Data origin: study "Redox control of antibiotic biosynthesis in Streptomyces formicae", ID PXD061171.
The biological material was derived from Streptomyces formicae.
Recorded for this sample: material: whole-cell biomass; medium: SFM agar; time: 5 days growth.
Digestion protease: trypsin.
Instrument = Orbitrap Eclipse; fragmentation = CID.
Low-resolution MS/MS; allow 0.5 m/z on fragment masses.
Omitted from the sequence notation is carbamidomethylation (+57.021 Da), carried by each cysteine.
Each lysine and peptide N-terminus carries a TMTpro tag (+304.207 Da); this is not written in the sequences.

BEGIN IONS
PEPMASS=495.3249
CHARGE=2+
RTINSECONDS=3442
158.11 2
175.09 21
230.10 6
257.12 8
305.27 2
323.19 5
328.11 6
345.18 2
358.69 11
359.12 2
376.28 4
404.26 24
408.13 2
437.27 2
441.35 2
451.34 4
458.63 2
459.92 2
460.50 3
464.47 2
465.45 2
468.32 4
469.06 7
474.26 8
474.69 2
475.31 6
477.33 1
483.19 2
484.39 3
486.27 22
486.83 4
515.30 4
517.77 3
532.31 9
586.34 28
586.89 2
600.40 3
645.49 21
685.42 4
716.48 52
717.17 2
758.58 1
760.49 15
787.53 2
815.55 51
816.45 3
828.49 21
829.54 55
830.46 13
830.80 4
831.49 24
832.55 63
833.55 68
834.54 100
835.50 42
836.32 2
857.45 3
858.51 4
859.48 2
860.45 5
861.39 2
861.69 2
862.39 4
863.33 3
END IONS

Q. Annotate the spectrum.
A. 175.09: y1, 345.18: y3, 515.30: y5, 586.34: y6, 404.26: b1, 475.31: b2, 532.31: b3, 645.49: b4, 716.48: b5, 815.55: b6, 257.12: y2-NH3, 328.11: y3-NH3, 441.35: y4-NH3, 376.28: a1, 787.53: a6, 486.27: precursor-H2O++, 816.45: b6 M+1

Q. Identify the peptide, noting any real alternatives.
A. VAGIAVR - high

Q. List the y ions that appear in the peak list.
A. y1, y3, y5 and y6.